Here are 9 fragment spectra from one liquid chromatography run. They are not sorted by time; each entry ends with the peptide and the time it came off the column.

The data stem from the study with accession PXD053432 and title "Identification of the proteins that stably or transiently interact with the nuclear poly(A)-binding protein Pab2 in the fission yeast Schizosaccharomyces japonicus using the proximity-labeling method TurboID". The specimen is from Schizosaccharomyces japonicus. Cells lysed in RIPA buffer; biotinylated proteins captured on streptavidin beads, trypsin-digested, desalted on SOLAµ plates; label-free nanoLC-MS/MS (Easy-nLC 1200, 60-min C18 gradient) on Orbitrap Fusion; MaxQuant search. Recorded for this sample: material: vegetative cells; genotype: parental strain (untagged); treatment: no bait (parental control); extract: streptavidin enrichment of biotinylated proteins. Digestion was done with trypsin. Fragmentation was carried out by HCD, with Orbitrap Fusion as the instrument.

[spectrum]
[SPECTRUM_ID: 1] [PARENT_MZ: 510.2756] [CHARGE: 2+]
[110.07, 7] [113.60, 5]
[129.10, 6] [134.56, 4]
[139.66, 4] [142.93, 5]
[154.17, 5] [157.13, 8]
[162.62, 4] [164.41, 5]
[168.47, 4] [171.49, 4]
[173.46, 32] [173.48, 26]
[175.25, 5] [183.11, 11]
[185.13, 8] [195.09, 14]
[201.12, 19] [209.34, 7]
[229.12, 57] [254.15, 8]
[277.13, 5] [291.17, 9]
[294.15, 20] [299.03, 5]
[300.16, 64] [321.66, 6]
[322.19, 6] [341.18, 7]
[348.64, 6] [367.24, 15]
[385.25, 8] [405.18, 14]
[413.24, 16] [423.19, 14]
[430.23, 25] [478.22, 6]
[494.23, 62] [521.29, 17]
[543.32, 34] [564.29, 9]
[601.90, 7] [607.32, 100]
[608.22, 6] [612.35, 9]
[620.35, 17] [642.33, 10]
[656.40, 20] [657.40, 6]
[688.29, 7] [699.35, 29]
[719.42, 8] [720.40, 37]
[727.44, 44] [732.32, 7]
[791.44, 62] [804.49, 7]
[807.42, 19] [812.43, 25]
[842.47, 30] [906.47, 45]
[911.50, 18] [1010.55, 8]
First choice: LDALLAEM[+15.9949]K, 0.99
Annotation: y5 = 607.32, b3 = 300.16, y7 = 791.44, y4 = 494.23, b2 = 229.12, y8 = 906.47, y7-64 = 727.44, y6 = 720.40, y5-64 = 543.32, y8-64 = 842.47, y4-64 = 430.23, y2 = 294.15, y6-64 = 656.40, a2 = 201.12, b4 = 413.24, y3-18 = 405.18, y3 = 423.19, AL-28 internal = 157.13, AL internal = 185.13, a4 = 385.25, y1-18 = 129.10
Likely interfering peptide: GHINVVVIGHVDSGK [z=3] - b2 = 195.09, y3 = 291.17, b5 = 521.29, b6 = 620.35, y7 = 699.35, b7 = 719.42, y8 = 812.43, y9 = 911.50
Eluted at 31.0 min

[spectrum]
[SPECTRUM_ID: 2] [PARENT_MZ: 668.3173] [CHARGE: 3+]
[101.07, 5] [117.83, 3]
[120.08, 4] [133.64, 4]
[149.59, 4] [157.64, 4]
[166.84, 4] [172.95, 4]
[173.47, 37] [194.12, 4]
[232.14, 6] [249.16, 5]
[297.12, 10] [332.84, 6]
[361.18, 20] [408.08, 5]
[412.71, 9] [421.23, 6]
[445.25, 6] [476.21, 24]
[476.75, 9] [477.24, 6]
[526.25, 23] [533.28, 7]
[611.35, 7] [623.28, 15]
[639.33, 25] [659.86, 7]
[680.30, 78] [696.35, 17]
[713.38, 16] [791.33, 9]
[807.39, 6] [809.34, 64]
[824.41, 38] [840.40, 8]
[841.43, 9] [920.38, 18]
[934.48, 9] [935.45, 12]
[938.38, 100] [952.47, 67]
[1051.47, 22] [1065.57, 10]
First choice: LPEGELGQQIEEGFDEGR, 0.98
Annotation: y8 = 938.38, y6 = 680.30, b9 = 952.47, y7 = 809.34, b8 = 824.41, b6 = 639.33, y4 = 476.21, b5 = 526.25, y9 = 1051.47, y3 = 361.18, y8-18 = 920.38, b7 = 696.35, y5 = 623.28, b9-17 = 935.45, b10 = 1065.57, y7-18 = 791.33, y2 = 232.14, b8-17 = 807.39, imm(Q) = 101.07, imm(F) = 120.08
Eluted at 49.4 min

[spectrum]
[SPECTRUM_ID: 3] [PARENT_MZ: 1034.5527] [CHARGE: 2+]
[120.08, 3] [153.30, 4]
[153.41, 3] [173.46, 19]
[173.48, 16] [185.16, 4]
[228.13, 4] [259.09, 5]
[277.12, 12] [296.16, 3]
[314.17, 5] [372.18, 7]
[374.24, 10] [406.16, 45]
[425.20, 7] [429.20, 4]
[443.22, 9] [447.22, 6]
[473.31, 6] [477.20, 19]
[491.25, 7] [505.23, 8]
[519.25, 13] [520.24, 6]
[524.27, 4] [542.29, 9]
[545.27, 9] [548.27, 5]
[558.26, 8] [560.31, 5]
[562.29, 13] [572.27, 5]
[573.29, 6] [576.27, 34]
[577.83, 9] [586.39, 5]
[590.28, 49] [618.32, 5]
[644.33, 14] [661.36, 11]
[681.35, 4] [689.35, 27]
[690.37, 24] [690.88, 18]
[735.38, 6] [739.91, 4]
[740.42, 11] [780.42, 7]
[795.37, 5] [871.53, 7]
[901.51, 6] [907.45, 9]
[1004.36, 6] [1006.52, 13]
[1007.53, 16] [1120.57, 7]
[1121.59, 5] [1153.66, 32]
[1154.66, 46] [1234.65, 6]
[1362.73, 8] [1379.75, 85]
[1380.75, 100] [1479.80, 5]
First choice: FEEIAVPEPGQGEVLVNIK, 0.99
Annotation: y13 isotope = 1380.75, y13 = 1379.75, b5 = 590.28, b3 = 406.16, y11 = 1153.66, b6 = 689.35, b4 = 519.25, a5 = 562.29, b2 = 277.12, a6 = 661.36, y3 = 374.24, EEIA internal = 443.22, y13-17 = 1362.73, EEI internal = 372.18, a4 = 491.25, y8 = 871.53, y4 = 473.31, y5 = 586.39, b5-18 = 572.27, EIA internal = 314.17, y14^2+ = 739.91, imm(F) = 120.08
Eluted at 51.9 min

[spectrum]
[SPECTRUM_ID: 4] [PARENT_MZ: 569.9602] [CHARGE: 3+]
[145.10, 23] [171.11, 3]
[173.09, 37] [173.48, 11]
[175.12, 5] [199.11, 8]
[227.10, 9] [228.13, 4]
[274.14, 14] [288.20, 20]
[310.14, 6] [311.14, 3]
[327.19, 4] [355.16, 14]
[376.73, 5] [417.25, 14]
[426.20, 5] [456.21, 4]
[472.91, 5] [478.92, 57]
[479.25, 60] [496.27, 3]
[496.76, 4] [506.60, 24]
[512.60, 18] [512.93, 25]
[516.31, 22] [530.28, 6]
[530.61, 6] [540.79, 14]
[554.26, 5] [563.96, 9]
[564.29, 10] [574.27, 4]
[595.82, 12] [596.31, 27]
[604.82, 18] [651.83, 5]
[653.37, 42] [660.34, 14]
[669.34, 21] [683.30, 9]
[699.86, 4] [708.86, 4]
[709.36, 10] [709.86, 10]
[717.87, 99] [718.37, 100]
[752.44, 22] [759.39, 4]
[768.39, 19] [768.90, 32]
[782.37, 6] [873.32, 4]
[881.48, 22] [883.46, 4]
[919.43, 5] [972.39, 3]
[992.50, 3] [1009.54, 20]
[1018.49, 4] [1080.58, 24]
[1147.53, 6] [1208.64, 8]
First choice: TATPEQAQEVHVEIR, 0.99
Annotation: y12^2+ isotope = 718.37, y12^2+ = 717.87, y12^3+ isotope = 479.25, y12^3+ = 478.92, y5 = 653.37, b2 = 173.09, y13^2+ isotope = 768.90, y10-17^2+ = 596.31, y13^3+ isotope = 512.93, y9 = 1080.58, a2 = 145.10, y4 = 516.31, y6 = 752.44, y7 = 881.48, y11^2+ = 669.34, y2 = 288.20, y8 = 1009.54, y13^2+ = 768.39, y13^3+ = 512.60, y10^2+ = 604.82, PEQ internal = 355.16, y9^2+ = 540.79, y11-18^2+ = 660.34, y3 = 417.25, b3 = 274.14, y10-18^2+ = 595.82, p-18^3+ isotope = 564.29, y12-17^2+ isotope = 709.86, y12-17^2+ = 709.36, PE internal = 227.10, PEQAQE internal = 683.30, p-18^3+ = 563.96, y10 = 1208.64, TP internal = 199.11, PEQA internal = 426.20, y6^2+ = 376.73, y1 = 175.12, PEQAQ internal = 554.26, y5^2+ = 327.19, y8-17^2+ = 496.76, y12-18^2+ = 708.86, y13-18^2+ = 759.39, TPEQ internal = 456.21, y8-18^2+ = 496.27, TP-28 internal = 171.11
Eluted at 28.6 min

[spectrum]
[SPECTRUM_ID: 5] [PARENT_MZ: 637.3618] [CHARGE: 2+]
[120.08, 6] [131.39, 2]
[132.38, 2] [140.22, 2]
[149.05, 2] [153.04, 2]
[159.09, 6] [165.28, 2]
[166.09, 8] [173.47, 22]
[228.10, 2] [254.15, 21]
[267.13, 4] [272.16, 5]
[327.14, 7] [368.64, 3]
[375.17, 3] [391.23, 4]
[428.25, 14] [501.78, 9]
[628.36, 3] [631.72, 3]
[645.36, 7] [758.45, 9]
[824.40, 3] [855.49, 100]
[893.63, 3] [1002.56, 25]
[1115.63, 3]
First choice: GTIFPIEEIVR, 0.99
Annotation: y7 = 855.49, y8 = 1002.56, b3-18 = 254.15, y7^2+ = 428.25, y6 = 758.45, y8^2+ = 501.78, y5 = 645.36, imm(F) = 120.08, b3 = 272.16, p-18^2+ = 628.36, y9 = 1115.63
Eluted at 55.6 min

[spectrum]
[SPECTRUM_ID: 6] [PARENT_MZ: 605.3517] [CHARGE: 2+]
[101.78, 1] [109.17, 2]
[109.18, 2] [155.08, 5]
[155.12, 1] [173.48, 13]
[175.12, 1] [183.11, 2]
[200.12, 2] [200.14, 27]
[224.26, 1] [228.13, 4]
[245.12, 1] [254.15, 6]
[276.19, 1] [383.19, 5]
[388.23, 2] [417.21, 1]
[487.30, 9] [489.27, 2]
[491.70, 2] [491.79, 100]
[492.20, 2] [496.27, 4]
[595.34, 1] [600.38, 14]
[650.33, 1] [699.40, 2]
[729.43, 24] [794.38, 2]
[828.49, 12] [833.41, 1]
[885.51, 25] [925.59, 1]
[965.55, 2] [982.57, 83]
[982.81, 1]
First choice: NIPGVELVNVR, 0.99
Annotation: y9^2+ = 491.79, y9 = 982.57, a2 = 200.14, y8 = 885.51, y6 = 729.43, y5 = 600.38, y7 = 828.49, y4 = 487.30, PGV internal = 254.15, PG internal = 155.08, PGVE internal = 383.19, PGVEL internal = 496.27, b2 = 228.13, y3 = 388.23, y9-17 = 965.55, y1 = 175.12, PGVELV internal = 595.34
Eluted at 43.4 min

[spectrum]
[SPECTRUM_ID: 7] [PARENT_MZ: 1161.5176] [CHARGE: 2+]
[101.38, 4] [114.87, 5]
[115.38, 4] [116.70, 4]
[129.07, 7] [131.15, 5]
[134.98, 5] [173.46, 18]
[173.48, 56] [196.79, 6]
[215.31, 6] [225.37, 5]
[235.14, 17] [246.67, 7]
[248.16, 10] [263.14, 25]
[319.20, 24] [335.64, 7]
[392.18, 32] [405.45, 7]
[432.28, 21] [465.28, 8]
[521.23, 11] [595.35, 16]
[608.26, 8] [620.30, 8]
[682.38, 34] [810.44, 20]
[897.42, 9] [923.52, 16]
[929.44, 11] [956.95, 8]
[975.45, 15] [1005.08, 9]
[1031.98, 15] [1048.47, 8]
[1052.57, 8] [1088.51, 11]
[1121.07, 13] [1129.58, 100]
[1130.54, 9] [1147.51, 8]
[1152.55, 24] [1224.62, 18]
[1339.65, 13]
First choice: VYELDTM[+15.9949]DDGDEIQSYLATK, 0.99
Annotation: y6 = 682.38, b3 = 392.18, b2 = 263.14, y3 = 319.20, y4 = 432.28, y7 = 810.44, y11 = 1224.62, a2 = 235.14, y8 = 923.52, y5 = 595.35, y12 = 1339.65, YELD internal = 521.23, y2 = 248.16, y9 = 1052.57, b5 = 620.30
Eluted at 49.6 min

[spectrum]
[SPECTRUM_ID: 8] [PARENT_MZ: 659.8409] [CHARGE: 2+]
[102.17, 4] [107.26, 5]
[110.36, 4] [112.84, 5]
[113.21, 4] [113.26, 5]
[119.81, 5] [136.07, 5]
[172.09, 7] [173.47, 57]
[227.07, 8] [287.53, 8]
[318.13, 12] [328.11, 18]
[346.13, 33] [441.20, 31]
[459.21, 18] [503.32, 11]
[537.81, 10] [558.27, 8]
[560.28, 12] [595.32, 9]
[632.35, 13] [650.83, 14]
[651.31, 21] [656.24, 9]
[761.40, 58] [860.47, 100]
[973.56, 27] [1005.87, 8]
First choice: [+42.0106]-SDTLVEELKDK, 0.99
Annotation: y7 = 860.47, y6 = 761.40, b3 = 346.13, b4-18 = 441.20, y8 = 973.56, b4 = 459.21, b3-18 = 328.11, p-18^2+ = 650.83, y5 = 632.35, a3 = 318.13, y4 = 503.32, y9^2+ = 537.81, y10^2+ = 595.32, b5 = 558.27, b2-18 = 227.07
Eluted at 42.8 min

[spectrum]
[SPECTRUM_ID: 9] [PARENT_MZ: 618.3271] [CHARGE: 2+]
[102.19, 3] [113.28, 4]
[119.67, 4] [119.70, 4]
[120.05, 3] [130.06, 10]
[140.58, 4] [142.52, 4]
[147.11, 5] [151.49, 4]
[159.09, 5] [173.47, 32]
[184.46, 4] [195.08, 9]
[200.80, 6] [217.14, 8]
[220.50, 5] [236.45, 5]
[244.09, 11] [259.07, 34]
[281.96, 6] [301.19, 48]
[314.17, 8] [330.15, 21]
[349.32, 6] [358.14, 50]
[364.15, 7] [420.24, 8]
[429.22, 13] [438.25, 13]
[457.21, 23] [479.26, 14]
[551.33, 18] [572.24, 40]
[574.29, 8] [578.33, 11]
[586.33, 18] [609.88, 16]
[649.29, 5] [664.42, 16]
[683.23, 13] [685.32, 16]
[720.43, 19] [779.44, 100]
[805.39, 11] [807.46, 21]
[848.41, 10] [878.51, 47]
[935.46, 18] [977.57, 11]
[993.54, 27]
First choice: [-17.0265]-QM[+15.9949]VVDILHPGK, 0.99
Annotation: y7 = 779.44, b3 = 358.14, y3 = 301.19, y8 = 878.51, b5 = 572.24, b2 = 259.07, b4 = 457.21, a3 = 330.15, p-64^2+ = 586.33, y5 = 551.33, b8 = 935.46, b6 = 685.32, y6 = 664.42, DILH internal = 479.26, y4 = 438.25, a4 = 429.22, y9 = 977.57, b2-64 = 195.08, VVD internal = 314.17, y4-18 = 420.24, y1 = 147.11
Eluted at 41.9 min